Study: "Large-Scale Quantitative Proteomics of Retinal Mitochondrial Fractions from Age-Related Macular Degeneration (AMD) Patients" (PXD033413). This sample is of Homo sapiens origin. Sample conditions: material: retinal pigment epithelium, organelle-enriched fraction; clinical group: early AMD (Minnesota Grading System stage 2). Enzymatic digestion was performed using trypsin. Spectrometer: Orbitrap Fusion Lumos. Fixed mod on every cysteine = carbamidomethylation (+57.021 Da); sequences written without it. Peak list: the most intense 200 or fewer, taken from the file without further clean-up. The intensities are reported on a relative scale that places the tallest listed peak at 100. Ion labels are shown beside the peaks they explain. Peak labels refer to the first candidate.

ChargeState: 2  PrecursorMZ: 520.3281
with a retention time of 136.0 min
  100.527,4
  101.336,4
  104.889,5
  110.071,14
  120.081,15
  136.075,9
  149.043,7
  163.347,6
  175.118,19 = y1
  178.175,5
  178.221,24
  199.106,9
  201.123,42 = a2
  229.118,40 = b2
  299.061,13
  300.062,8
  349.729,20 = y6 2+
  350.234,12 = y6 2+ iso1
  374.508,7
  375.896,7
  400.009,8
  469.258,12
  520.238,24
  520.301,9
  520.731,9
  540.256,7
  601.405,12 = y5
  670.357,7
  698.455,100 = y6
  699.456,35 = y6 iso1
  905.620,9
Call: DLLPSLLLR
Chance of being right: 0.99
PTMs: none
Elemental formula: C48H86N12O13
Theoretical neutral mass: 1038.6437 Da
Intensity explained: 56%
Cleavages seen: 4 of 8
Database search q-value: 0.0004
Protein: Intermembrane lipid transfer protein VPS13B (VPS13B, Q7Z7G8)
Location: 3308-3316
Species: Homo sapiens
Observed mass: 1038.642 Da